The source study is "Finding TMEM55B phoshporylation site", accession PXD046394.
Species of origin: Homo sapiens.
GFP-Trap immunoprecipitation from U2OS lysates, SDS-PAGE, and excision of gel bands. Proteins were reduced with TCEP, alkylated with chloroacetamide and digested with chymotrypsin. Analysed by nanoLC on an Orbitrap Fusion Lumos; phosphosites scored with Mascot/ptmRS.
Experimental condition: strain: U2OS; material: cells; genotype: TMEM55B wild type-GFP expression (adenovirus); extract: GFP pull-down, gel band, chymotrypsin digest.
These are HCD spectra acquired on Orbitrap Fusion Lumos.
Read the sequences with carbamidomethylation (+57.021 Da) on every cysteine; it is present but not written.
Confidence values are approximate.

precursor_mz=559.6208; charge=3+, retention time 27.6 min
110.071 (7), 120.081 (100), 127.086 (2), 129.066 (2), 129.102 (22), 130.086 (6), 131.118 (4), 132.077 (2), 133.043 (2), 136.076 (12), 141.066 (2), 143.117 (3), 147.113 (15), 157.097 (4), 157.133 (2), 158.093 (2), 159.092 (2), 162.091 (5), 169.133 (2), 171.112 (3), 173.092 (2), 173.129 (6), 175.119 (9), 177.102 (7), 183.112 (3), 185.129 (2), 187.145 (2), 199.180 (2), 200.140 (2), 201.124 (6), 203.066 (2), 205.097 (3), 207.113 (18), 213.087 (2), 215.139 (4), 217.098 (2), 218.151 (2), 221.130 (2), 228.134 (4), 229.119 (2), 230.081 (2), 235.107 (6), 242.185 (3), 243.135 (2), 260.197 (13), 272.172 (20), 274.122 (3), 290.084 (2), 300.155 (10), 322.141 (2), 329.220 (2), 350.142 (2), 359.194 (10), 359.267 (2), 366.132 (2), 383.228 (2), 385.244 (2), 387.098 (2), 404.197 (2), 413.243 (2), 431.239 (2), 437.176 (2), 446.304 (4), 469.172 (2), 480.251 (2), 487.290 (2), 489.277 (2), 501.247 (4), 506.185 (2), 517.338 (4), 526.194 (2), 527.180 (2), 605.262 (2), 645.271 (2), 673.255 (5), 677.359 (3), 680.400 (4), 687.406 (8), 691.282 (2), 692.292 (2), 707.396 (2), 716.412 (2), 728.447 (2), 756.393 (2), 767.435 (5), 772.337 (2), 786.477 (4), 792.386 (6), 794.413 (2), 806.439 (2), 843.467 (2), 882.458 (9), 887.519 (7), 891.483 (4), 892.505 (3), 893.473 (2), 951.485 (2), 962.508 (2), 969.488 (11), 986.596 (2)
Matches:
* QGADDGFVTVSLKPDK (90%)
PTMs: none; Elemental formula: C73H117N19O26; Calculated monoisotopic mass: 1675.8417 Da; Mass error: -0.7 ppm; Explained intensity: 39%; Cleavages seen: 7 of 15; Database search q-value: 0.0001; Measured neutral mass: 1675.841 Da; Residues whose order the peaks leave open: Q1-F7, S11-L12, P14-D15
Labelled peaks:
m/z 120.081: imm F
m/z 129.102: y1-H2O
m/z 130.086: y1-NH3
m/z 147.113: y1
m/z 158.093: a2
m/z 329.220: internal SLK
m/z 359.194: y3
m/z 469.172: b5-H2O
m/z 487.290: y4
m/z 526.194: b6-H2O
m/z 527.180: b6-NH3
m/z 673.255: b7-H2O
m/z 687.406: y6
m/z 691.282: b7
m/z 772.337: b8-H2O
m/z 786.477: y7
m/z 887.519: y8
m/z 986.596: y9
Probable second peptide in the scan: FSDSYASVIK/2 at m/z 558.78, with b2 235.107, y2 260.197, y3 359.267, y5 517.338, y6 680.400, y7 767.435, y8 882.458, y9 969.488